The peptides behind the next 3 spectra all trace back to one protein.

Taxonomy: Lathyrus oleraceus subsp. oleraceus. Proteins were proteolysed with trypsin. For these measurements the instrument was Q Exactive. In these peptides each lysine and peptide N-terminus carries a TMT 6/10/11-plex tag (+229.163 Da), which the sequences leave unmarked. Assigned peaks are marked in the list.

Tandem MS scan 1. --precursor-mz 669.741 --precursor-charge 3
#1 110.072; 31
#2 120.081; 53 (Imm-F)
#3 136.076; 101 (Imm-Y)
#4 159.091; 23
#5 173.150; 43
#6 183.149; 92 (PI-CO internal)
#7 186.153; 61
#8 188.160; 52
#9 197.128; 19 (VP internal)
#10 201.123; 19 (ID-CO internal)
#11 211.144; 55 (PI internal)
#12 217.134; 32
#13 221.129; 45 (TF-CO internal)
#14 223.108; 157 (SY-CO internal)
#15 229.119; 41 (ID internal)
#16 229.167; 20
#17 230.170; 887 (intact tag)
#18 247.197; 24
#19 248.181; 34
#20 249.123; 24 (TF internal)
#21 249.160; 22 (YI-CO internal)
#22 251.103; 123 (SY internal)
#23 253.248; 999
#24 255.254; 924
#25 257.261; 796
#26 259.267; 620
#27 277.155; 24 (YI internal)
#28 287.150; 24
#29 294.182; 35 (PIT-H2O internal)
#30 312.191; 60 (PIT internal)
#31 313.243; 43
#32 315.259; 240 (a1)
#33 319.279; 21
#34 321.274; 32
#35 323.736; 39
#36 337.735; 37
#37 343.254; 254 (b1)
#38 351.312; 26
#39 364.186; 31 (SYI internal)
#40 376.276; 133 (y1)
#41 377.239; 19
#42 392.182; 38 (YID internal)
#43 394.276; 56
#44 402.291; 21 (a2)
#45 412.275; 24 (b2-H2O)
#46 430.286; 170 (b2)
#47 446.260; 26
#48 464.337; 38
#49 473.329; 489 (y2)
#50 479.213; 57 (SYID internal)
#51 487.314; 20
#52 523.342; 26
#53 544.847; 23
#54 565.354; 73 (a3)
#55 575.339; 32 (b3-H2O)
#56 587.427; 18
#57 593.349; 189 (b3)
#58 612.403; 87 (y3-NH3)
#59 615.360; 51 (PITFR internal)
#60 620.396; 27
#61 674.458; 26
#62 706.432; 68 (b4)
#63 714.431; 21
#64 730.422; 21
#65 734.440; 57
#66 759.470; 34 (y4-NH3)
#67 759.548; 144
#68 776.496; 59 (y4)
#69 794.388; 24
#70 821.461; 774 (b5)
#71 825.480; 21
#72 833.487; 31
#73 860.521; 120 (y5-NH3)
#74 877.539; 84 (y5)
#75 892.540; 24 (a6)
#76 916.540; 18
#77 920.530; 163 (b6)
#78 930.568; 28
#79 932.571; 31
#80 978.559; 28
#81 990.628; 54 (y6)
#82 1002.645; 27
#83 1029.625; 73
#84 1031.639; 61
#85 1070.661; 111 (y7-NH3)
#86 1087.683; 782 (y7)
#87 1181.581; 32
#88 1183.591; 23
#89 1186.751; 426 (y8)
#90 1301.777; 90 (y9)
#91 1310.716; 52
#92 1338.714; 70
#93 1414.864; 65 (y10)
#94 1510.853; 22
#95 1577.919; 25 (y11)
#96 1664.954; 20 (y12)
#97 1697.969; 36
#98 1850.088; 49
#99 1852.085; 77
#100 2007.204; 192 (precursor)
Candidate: ISYIDVPITFRPK (prob. 99%)

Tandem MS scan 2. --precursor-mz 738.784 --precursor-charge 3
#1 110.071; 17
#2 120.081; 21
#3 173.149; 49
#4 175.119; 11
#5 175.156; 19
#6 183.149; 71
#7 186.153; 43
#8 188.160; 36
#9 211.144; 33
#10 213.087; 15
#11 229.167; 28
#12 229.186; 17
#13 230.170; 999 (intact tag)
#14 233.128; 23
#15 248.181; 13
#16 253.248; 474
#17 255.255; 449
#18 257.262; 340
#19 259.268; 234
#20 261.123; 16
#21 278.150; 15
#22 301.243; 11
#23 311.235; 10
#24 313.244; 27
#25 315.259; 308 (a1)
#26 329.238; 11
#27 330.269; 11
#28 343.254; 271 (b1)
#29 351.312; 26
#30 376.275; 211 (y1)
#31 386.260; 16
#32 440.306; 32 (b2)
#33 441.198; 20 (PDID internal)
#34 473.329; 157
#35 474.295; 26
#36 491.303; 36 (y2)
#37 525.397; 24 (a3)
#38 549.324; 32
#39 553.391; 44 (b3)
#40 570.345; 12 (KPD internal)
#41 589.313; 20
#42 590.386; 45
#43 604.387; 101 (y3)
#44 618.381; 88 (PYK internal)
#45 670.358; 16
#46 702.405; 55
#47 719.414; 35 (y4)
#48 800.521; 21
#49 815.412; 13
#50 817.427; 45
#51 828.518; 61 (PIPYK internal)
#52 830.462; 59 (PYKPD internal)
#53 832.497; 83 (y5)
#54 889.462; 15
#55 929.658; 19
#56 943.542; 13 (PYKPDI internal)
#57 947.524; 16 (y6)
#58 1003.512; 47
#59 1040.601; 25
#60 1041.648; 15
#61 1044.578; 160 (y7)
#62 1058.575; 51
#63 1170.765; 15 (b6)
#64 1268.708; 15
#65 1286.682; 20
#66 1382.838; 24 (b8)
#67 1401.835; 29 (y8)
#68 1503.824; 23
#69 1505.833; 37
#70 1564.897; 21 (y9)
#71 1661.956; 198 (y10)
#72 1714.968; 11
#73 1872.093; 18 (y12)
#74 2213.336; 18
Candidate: IPIPYKPDIDIDK (prob. 99%)

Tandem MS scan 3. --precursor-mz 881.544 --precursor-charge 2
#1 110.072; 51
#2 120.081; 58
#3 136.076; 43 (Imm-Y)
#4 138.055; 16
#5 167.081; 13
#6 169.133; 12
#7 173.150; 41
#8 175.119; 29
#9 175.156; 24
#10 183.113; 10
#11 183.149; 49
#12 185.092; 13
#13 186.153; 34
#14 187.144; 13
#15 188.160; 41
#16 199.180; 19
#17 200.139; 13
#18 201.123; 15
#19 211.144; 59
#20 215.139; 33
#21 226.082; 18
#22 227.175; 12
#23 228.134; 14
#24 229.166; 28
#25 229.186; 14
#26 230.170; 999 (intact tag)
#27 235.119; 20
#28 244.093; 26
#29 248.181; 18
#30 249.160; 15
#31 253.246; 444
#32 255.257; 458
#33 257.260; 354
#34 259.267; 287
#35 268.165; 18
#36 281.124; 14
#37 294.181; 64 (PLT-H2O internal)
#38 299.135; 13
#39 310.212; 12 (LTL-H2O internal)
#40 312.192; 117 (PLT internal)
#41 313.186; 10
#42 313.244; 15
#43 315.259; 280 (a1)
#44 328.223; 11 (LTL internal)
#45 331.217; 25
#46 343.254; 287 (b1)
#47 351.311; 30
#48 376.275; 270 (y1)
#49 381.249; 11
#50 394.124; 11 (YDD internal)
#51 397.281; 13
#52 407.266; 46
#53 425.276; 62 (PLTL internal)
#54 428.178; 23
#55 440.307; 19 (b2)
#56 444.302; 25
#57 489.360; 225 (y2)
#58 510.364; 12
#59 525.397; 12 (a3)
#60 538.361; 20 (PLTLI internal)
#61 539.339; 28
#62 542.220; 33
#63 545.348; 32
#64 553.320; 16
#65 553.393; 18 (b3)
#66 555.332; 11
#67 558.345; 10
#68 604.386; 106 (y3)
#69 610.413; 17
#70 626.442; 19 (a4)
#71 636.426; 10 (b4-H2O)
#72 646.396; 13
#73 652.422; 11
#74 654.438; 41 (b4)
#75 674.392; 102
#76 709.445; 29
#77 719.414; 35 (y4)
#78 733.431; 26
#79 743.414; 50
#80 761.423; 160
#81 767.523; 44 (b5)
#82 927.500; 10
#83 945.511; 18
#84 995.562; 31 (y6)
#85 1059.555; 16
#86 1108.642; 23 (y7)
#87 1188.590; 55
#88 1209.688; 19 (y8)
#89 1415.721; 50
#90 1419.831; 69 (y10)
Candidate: IPLTLIYDDIK (prob. 99%)

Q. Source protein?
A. Water stress and hypersensitive response domain-containing protein (KIW84_020624, A0A9D4Y7M1, Pisum sativum).

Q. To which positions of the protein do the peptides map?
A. IPLTLIYDDIK (127-137), IPIPYKPDIDIDK (177-189), ISYIDVPITFRPK (248-260).

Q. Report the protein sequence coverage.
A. The coverage comes to 37 of 321 residues, or 12%.